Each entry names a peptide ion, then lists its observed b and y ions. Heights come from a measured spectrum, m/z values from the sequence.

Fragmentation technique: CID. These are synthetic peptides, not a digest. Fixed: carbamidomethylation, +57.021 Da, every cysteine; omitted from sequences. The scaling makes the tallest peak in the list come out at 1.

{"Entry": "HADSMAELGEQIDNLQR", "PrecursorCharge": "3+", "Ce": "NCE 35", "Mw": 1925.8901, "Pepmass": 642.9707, "mz_array": [208.634,209.103,303.178,307.124,323.169,324.130,371.645,379.711,411.162,416.262,428.187,443.741,456.698,508.262,521.219,530.305,536.773,542.203,585.248,593.315,613.240,657.836,693.355,699.304,742.282,756.325,758.416,802.391,812.867,855.367,859.904,876.896,886.474,895.423,912.388,1015.517,1041.431,1072.538,1169.489,1185.622,1282.573,1511.643], "intensity_array": [0.009,0.023,0.248,0.014,0.054,0.042,0.094,0.087,0.038,0.164,0.297,0.117,0.203,0.090,0.402,0.583,0.165,0.232,0.871,0.248,0.166,0.070,0.043,0.206,0.458,0.250,0.854,0.125,1.000,0.510,0.082,0.760,0.188,0.030,0.247,0.057,0.180,0.072,0.185,0.019,0.021,0.004], "assignment": ["y3^2","b2","y2","b6^2","y5^2","b3","b7^2","y6^2","b4","y3","b8^2","y7^2","b9^2","y8^2","b10^2","y4","y9^2","b5","b11^2","y10^2","b6","y11^2","y12^2","b13^2","b7","b14^2","y6","y14^2","b15^2","b8","y15^2","b16^2","y7","y16^2","b9","y8","b10","y9","b11","y10","b12","b14"]}

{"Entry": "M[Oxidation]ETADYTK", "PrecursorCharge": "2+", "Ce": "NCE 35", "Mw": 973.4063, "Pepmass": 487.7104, "mz_array": [147.113,248.160,277.085,299.148,349.671,378.133,411.224,414.193,449.170,526.251,564.197,597.288,698.336,727.260,827.378,828.308], "intensity_array": [0.028,0.161,0.377,0.003,0.012,0.118,0.343,0.037,0.050,0.134,0.140,0.370,1.000,0.046,0.099,0.077], "assignment": ["y1","y2","b2","y5^2","y6^2","b3","y3","y7^2","b4","y4","b5","y5","y6","b6","y7","b7"]}

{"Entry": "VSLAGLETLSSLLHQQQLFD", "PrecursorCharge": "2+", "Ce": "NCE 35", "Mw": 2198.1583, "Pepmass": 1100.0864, "mz_array": [371.229,394.197,428.250,522.256,541.334,614.820,650.314,658.336,670.377,711.404,714.878,771.425,775.433,778.373,829.923,839.462,884.509,886.465,903.491,915.432,971.541,1007.036,1028.516,1058.573,1141.600,1171.657,1228.632,1284.741,1315.664,1421.800,1428.748,1529.796,1549.858,1658.838,1677.917,1771.922,1805.976,1828.944,1899.981,1919.060], "intensity_array": [0.055,0.079,0.012,0.293,0.071,0.004,0.051,0.014,0.121,0.016,0.026,0.095,0.126,0.109,0.019,0.249,0.595,0.281,1.000,0.863,0.203,0.129,0.485,0.087,0.275,0.159,0.593,0.416,0.829,0.554,0.195,0.286,0.391,0.167,0.809,0.030,0.240,0.083,0.009,0.021], "assignment": ["b4","y3","b5","y4","b6","y10^2","y5","y11^2","b7","b14^2","y12^2","b8","b15^2","y6","y14^2","b16^2","b9","y15^2","b17^2","y7","b10","y18^2","y8","b11","y9","b12","y10","b13","y11","b14","y12","y13","b15","y14","b16","y15","b17","y16","y17","b18"]}

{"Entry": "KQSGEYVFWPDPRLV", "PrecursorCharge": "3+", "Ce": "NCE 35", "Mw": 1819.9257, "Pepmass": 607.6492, "mz_array": [194.139,201.111,231.170,242.666,257.161,300.179,344.193,347.164,348.706,387.271,396.698,401.214,441.745,470.232,484.324,515.279,530.257,563.272,599.351,646.345,669.312,693.320,696.404,739.377,782.893,792.389,795.889,846.923,852.431,882.483,939.457,1029.552,1125.536,1128.620,1337.616], "intensity_array": [0.002,0.002,0.010,0.002,0.003,0.003,0.003,0.003,0.457,0.007,0.029,0.004,0.249,0.083,0.286,0.075,0.032,0.656,0.054,0.006,0.056,0.026,1.000,0.005,0.006,0.120,0.010,0.010,0.030,0.094,0.238,0.025,0.182,0.004,0.003], "assignment": ["y3^2","b4^2","y2","y4^2","b2","y5^2","b3","b6^2","y6^2","y3","b7^2","b4","y7^2","b8^2","y4","y8^2","b5","b9^2","y5","y10^2","b11^2","b6","y6","y12^2","y13^2","b7","b13^2","y14^2","b14^2","y7","b8","y8","b9","y9","b11"]}

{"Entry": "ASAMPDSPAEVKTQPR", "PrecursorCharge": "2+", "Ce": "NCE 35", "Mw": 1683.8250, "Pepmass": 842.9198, "mz_array": [272.172,361.154,400.230,458.207,501.278,513.291,556.807,573.234,592.784,614.320,629.373,643.308,660.266,662.846,707.338,728.367,728.441,757.319,763.885,807.401,828.356,857.484,928.521,957.398,1025.574,1056.467,1112.606,1184.562,1227.633,1285.609,1324.686,1413.668,1455.726,1510.721,1526.763], "intensity_array": [0.034,0.045,0.033,0.010,0.090,0.060,0.296,0.049,0.001,0.019,0.149,0.011,0.029,1.000,0.006,0.327,0.327,0.022,0.111,0.077,0.021,0.054,0.024,0.036,0.307,0.056,0.325,0.023,0.058,0.018,0.666,0.061,0.013,0.001,0.003], "assignment": ["y2","b4","y3","b5","y4","y9^2","y10^2","b6","b12^2","y11^2","y5","b13^2","b7","y12^2","b14^2","y13^2","y6","b8","y14^2","y15^2","b9","y7","y8","b10","y9","b11","y10","b12","y11","b13","y12","b14","y13","b15","y14"]}

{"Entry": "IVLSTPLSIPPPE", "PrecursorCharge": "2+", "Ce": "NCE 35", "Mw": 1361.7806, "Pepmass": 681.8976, "mz_array": [213.160,245.113,326.244,342.166,413.276,439.219,514.324,552.303,611.376,639.335,724.460,752.419,811.492,849.472,924.576,950.519,1021.629,1037.551,1118.682,1150.635,1215.735,1249.704], "intensity_array": [0.006,0.045,0.013,0.086,0.005,1.000,0.048,0.037,0.005,0.026,0.023,0.004,0.025,0.193,0.466,0.014,0.021,0.022,0.014,0.005,0.003,0.001], "assignment": ["b2","y2","b3","y3","b4","y4","b5","y5","b6","y6","b7","y7","b8","y8","b9","y9","b10","y10","b11","y11","b12","y12"]}

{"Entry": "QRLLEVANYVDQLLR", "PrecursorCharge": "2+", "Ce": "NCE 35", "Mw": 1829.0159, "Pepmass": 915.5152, "mz_array": [285.167,288.203,398.251,401.287,453.756,511.335,529.346,544.298,546.296,640.378,644.373,651.346,660.351,715.375,716.893,739.446,743.441,771.917,773.435,810.483,828.459,851.486,924.526,1020.547,1087.589,1091.584,1186.658,1190.653,1301.685,1319.695,1429.743,1432.779,1542.828,1545.864,1655.911], "intensity_array": [0.020,0.008,0.012,0.023,0.005,0.145,1.000,0.018,0.007,0.125,0.054,0.014,0.008,0.015,0.007,0.038,0.046,0.028,0.010,0.044,0.020,0.065,0.025,0.083,0.038,0.167,0.056,0.275,0.936,0.073,0.032,0.060,0.018,0.139,0.057], "assignment": ["b2","y2","b3","y3","y7^2","b4","y4","b9^2","y9^2","b5","y5","b11^2","y11^2","b12^2","y12^2","b6","y6","b13^2","y13^2","b7","b14^2","y14^2","b8","y8","b9","y9","b10","y10","b11","y11","b12","y12","b13","y13","b14"]}

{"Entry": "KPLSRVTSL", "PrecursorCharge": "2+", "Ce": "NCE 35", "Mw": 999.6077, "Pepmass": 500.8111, "mz_array": [219.134,226.155,288.179,291.690,320.182,331.695,339.239,341.224,388.237,391.748,419.250,426.271,435.264,436.764,575.351,582.372,662.383,681.441,775.467,782.488,869.520,872.520], "intensity_array": [0.039,0.049,0.002,0.005,0.017,0.002,0.021,0.003,0.016,0.088,0.007,0.060,0.177,0.733,0.020,0.016,0.205,0.029,0.258,0.018,0.005,1.000], "assignment": ["y2","b2","y5^2","b5^2","y3","y6^2","b3","b6^2","y7^2","b7^2","y4","b4","b8^2","y8^2","y5","b5","y6","b6","y7","b7","b8","y8"]}

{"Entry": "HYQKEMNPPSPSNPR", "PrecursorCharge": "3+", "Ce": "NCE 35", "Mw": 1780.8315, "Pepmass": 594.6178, "mz_array": [175.119,215.098,237.127,272.172,279.145,301.130,377.696,386.215,409.187,426.222,429.188,466.208,473.247,483.244,514.735,557.283,563.261,570.299,606.777,655.303,657.331,677.333,686.326,698.819,741.362,754.384,755.841,804.367,817.366,822.894,851.437,931.409,965.480,1096.520,1125.515,1225.563], "intensity_array": [0.011,0.026,0.111,0.027,0.009,0.095,0.051,0.061,0.061,1.000,0.057,0.116,0.038,0.038,0.286,0.168,0.169,0.277,0.039,0.055,0.113,0.089,0.053,0.036,0.198,0.576,0.214,0.054,0.235,0.303,0.284,0.333,0.036,0.011,0.010,0.009], "assignment": ["y1","b3^2","y4^2","y2","b4^2","b2","y7^2","y3","b6^2","y8^2","b3","b7^2","y4","y9^2","b8^2","b4","b9^2","y5","b10^2","b11^2","y6","y12^2","b5","b12^2","y13^2","y7","b13^2","b14^2","b6","y14^2","y8","b7","y9","y10","b9","y11"]}